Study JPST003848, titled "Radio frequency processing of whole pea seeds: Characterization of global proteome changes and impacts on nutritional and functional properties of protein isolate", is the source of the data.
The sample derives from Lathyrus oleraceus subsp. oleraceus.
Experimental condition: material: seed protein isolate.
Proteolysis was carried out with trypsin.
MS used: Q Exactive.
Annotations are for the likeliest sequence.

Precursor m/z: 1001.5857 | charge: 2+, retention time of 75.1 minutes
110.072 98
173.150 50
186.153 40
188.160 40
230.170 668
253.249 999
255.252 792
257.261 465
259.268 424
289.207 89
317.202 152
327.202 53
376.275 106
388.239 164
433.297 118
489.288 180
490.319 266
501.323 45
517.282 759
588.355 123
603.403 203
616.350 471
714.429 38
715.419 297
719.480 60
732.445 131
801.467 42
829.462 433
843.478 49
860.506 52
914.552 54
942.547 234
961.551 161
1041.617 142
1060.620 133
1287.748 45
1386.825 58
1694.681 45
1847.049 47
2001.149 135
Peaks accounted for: y1 (376.275); y2 (433.297); y3 (490.319); y4 (603.403); y5 (732.445); y6 (860.506); y7 (961.551); y8 (1060.620); y10 (1287.748); y11 (1386.825); y14 2+ (843.478); b1 (317.202); b2 (388.239); b3 (517.282); b4 (616.350); b5 (715.419); b6 (829.462); b7 (942.547); b8 (1041.617); y5-H2O (714.429); a1 (289.207); a3 (489.288); a4 (588.355); a6 (801.467); a7 (914.552); internal VNL (327.202); tag ion (230.170)
Assignment: [+229.1629]-SAEVVNLVTQELGGK[+229.1629] 0.99
PTMs: a TMT 6/10/11-plex tag on the N-terminus and a TMT 6/10/11-plex tag on K15
Elemental formula: C82[13C]8H154N20[15N]2O28
Calculated mass: 2001.1512 Da
Precursor error: +2.8 ppm
Matched intensity: 62%
Backbone bonds with an ion: 14 of 14
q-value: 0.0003
Protein: lactoylglutathione lyase (KIW84_040171, A0A9D5AMM0)
Location: 229-243
Species: Pisum sativum
Observed mass: 2001.157 Da
Residues the ladder does not order: none